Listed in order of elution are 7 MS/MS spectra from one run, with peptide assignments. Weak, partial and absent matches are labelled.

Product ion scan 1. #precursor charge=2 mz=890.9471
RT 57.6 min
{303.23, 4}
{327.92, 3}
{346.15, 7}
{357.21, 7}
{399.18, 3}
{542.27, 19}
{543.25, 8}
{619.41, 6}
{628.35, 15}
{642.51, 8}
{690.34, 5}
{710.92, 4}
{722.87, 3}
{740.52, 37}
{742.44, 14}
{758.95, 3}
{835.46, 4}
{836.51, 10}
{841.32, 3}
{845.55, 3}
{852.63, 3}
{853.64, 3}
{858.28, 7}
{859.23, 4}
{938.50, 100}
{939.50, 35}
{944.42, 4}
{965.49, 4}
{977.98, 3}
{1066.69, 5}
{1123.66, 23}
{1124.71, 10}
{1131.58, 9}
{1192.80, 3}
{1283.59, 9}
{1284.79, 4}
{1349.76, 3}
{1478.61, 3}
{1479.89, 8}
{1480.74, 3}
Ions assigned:
y2 303.23
b3 399.18
y5 628.35
y11^2+ 642.51
y13^2+ 740.52
y6 742.44
y8 938.50
y8 isotope 939.50
y9 1066.69
y10 1123.66
y10 isotope 1124.71
y11 1283.59
b12 1349.76
b13 1478.61
y13 1479.89
y13 isotope 1480.74
Best hit: [+27.9949]-C[+57.0215]LPVC[+57.0215]GKPVNPVEQR 90%
Mass error: +2.0 ppm | Cleavages seen: 10 of 14

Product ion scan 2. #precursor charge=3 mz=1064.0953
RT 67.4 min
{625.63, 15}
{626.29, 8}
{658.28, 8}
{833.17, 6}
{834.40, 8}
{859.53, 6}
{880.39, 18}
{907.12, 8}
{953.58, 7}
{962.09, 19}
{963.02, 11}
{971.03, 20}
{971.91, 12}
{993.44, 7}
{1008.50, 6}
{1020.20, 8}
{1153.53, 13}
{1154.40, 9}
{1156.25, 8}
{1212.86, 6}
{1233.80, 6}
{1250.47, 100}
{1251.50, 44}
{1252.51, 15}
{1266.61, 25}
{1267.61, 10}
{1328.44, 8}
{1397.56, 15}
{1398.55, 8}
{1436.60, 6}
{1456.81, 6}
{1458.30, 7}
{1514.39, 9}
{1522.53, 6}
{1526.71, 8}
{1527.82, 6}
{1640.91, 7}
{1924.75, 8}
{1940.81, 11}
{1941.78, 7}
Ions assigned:
b5 658.28
y14^2+ 833.17
y7 880.39
b15^2+ 907.12
b16-18^2+ 962.09
b16^2+ 971.03
y8 993.44
y9 or b9 1153.53
b19^2+ 1156.25
b20^2+ 1212.86
y10 1250.47
y10 isotope 1251.50
b10 1266.61
b10 isotope 1267.61
b11 1397.56
b11 isotope 1398.55
b25^2+ 1522.53
b12 1526.71
b12 isotope 1527.82
y16 1924.75
b16 1940.81
b16 isotope 1941.78
Best hit: RQEEDC[+57.0215]TFSIMENN[+0.9840]GQPC[+57.0215]INDDEEMK 65%; or RQEEDC[+57.0215]TFSIMENNGQ[+0.9840]PC[+57.0215]INDDEEMK 15%; or RQEEDC[+57.0215]TFSIMEN[+0.9840]NGQPC[+57.0215]INDDEEMK 10%
The site of the modification is ambiguous.

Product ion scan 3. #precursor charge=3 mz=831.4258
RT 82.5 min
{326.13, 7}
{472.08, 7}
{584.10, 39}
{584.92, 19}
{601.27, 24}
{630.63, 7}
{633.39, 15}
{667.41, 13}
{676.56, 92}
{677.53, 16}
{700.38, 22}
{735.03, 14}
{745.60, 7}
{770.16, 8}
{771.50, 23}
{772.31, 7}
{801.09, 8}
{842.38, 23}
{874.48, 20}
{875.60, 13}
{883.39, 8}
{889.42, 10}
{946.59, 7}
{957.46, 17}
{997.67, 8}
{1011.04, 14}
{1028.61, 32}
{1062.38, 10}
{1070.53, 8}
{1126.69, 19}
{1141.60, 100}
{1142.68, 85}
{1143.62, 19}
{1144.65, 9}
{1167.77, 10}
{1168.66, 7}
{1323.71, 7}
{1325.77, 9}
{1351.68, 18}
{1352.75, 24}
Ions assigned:
y4 601.27
y12-18^2+ 667.41
y12^2+ 676.56
y5 700.38
y6 771.50
y6 isotope 772.31
y15-18^2+ 801.09
y7 842.38
b7 874.48
b7 isotope 875.60
y16^2+ 883.39
b18^2+ 946.59
y8 957.46
b19^2+ 1011.04
b9 1028.61
y9 1070.53
b10 1141.60
b10 isotope 1142.68
y10 1167.77
y10 isotope 1168.66
b12 1325.77
y12 1351.68
Best hit: KLLQDEFPGIPSPLDAAVEC[+57.0215]HR 99%
Mass error: +1.1 ppm | Cleavages seen: 12 of 21

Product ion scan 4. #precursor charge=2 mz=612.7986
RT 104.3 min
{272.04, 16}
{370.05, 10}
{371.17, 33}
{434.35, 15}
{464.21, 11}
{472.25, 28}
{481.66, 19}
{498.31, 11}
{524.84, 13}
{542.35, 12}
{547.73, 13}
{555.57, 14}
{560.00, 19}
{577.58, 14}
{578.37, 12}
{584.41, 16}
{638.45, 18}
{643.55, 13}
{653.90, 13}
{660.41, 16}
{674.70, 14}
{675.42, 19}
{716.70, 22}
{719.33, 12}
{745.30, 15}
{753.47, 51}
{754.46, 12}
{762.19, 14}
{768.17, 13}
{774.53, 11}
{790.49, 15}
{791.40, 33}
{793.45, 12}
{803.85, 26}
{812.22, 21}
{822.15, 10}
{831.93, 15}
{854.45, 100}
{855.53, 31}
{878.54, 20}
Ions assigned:
b2 272.04
b3 371.17
y4 434.35
b4 472.25
y6 638.45
y7 753.47
y7 isotope 754.46
b7 791.40
y8 854.45
y8 isotope 855.53
b8 878.54
Best hit: [+27.9949]-GWVTDGFSSLK 85%; or something unlisted 15%
Mass error: +0.3 ppm | Cleavages seen: 6 of 10

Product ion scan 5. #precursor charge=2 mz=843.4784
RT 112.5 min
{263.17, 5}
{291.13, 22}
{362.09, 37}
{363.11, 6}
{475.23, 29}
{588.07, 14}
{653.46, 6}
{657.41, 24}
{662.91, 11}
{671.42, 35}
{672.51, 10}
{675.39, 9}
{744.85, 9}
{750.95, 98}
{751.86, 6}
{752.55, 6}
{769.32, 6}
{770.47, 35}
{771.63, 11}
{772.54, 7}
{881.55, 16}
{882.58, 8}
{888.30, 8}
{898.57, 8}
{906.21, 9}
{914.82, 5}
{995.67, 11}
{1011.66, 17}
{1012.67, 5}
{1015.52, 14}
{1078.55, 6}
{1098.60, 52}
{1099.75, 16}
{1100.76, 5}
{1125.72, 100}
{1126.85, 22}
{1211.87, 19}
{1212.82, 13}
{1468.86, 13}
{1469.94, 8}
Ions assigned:
a2 263.17
b2 291.13
b3 362.09
b3 isotope 363.11
b4 475.23
y6-18 653.46
b6-18 657.41
y12^2+ 662.91
y6 671.42
y6 isotope 672.51
b6 675.39
y7-18 752.55
y7 770.47
y7 isotope 771.63
y8-17 881.55
y8-17 isotope 882.58
y9 1011.66
y9 isotope 1012.67
b9 1015.52
y10 1098.60
y10 isotope 1099.75
y11 1211.87
y11 isotope 1212.82
b13 1468.86
b13 isotope 1469.94
Best hit: [+27.9949]-DFALLSLQVPLKDAK 90%
Mass error: +1.3 ppm | Cleavages seen: 8 of 14

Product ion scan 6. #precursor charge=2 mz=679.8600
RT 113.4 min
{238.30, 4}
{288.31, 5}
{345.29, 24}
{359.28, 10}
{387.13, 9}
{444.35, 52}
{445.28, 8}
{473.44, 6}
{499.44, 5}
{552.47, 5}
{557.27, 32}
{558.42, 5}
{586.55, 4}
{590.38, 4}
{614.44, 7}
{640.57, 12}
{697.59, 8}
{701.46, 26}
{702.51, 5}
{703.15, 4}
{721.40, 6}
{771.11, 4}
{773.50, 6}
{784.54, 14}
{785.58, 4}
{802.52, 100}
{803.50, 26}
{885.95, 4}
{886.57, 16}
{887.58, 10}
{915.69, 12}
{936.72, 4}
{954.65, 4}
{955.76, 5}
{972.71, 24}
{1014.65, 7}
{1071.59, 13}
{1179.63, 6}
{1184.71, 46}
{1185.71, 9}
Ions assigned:
b2-18 238.30
y2 288.31
y3 345.29
a3 359.28
b3 387.13
b4 444.35
b4 isotope 445.28
y4 473.44
y10^2+ 552.47
b5 557.27
b5 isotope 558.42
y5 586.55
b6-18 640.57
y6 701.46
y6 isotope 702.51
b7 773.50
y7-18 784.54
y7 802.52
y7 isotope 803.50
b8 886.57
b8 isotope 887.58
y8 915.69
y9-18 954.65
y9-17 955.76
y9 972.71
b9 1014.65
b10 1071.59
b11 1184.71
b11 isotope 1185.71
Best hit: [+27.9949]-LNMGITDLQGLR 90%
Mass error: +2.3 ppm | Cleavages seen: 10 of 11

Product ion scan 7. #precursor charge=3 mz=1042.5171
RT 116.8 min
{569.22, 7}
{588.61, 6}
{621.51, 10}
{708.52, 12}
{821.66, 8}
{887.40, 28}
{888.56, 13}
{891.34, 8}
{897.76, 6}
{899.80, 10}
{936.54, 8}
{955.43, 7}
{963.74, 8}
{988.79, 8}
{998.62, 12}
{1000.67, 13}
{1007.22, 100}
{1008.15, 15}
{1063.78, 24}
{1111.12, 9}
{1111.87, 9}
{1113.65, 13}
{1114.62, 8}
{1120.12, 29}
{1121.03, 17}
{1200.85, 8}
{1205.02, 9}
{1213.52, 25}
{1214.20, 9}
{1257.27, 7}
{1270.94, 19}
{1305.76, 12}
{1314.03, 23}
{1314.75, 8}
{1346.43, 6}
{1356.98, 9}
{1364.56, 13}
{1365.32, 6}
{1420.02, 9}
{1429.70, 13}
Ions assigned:
y5 621.51
y6 708.52
y7 821.66
b7 887.40
b7 isotope 888.56
y16^2+ 899.80
y8 936.54
y17^2+ 963.74
b8 1000.67
y18^2+ 1007.22
y19^2+ 1063.78
y20-18^2+ 1111.12
b9 1113.65
b9 isotope 1114.62
y20^2+ 1120.12
b21-18^2+ or b10 1200.85
y21^2+ 1213.52
y23^2+ 1314.03
y24^2+ 1364.56
y25-18^2+ 1420.02
Best hit: [+27.9949]-LQETSNWLLSQQQADGSFQDLSPVIHR 40%; or something unlisted 60%

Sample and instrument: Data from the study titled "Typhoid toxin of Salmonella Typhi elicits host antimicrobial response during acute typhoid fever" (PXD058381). The sample under study is from Homo sapiens. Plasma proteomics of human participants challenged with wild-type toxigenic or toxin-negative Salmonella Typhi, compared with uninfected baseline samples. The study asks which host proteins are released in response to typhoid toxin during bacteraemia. Recorded for this sample: material: blood plasma, immunodepleted of 14 abundant proteins. Digestion of the proteins employed trypsin. The mass spectrometer used was LTQ Orbitrap Elite, with CID as the fragmentation method. Low-resolution MS/MS; allow 0.5 m/z on fragment masses.